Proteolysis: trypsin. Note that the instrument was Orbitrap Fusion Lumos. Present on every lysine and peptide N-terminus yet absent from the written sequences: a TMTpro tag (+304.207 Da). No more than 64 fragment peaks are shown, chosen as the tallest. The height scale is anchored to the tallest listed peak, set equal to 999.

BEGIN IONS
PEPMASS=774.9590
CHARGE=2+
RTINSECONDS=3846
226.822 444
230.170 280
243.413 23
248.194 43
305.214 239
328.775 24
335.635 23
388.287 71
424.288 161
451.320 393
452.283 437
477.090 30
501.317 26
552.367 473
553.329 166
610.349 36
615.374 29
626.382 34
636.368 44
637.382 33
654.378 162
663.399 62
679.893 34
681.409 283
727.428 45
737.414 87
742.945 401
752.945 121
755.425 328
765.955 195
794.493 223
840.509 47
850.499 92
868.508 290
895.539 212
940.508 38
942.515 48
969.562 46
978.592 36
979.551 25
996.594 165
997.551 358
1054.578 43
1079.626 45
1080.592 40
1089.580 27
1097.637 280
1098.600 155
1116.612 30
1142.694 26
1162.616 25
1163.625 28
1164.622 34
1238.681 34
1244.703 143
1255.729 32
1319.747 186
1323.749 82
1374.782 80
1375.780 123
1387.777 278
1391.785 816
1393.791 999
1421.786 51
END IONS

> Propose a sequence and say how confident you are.
* FTTTLETK [0.99]

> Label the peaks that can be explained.
451.320 is y1+; 552.367 is y2+; 681.409 is y3+; 794.493 is y4+; 895.539 is y5+; 996.594 is y6+; 1097.637 is y7+; 452.283 is b1+; 553.329 is b2+; 654.378 is b3+; 755.425 is b4+; 868.508 is b5+; 997.551 is b6+; 1098.600 is b7+; 663.399 is y3-H2O+; 1079.626 is y7-H2O+; 636.368 is b3-H2O+; 737.414 is b4-H2O+; 850.499 is b5-H2O+; 1080.592 is b7-H2O+; 424.288 is a1+; 626.382 is a3+; 727.428 is a4+; 840.509 is a5+; 969.562 is a6+; 765.955 is precursor-H2O++; 305.214 is whole tag